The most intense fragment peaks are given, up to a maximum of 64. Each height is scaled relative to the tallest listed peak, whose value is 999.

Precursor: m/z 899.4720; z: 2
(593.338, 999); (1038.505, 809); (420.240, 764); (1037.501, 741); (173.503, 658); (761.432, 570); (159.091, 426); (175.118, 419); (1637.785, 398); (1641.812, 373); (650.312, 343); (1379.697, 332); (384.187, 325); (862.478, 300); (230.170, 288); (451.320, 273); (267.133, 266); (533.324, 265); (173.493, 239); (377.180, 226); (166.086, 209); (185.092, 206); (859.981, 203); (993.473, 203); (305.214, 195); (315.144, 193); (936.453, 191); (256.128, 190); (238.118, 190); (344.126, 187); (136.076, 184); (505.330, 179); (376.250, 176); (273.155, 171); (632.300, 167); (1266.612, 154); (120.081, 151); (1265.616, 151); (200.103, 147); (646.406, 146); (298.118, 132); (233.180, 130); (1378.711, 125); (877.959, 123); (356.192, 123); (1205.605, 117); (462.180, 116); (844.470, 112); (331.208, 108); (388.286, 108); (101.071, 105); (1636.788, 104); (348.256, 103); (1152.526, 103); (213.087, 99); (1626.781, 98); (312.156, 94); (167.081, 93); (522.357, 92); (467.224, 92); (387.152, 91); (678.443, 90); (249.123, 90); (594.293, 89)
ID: [+304.2071]-DIIDTPMDFATVR, firm
Modified residues: a TMTpro tag on the N-terminus | Theoretical neutral mass: 1796.9303 Da | Explained intensity: 44% | Protein: PH-interacting protein (Phip, Q8VDD9) | Organism: Mus musculus | Observed mass: 1796.929 Da
Fragment assignments:
m/z 120.081: Imm-F
m/z 175.118: y1
m/z 305.214: whole tag
m/z 344.126: int PMD
m/z 420.240: b1
m/z 505.330: a2
m/z 533.324: b2
m/z 593.338: y5
m/z 646.406: b3
m/z 761.432: b4
m/z 844.470: b5-H2O
m/z 862.478: b5
m/z 936.453: y8
m/z 1037.501: y9
m/z 1038.505: y9 13C
m/z 1152.526: y10
m/z 1205.605: b8
m/z 1265.616: y11
m/z 1266.612: y11 13C
m/z 1378.711: y12

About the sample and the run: Source organism: Mus musculus. Protease used: trypsin. The mass spectrometer used was Orbitrap Fusion, with HCD as the fragmentation method.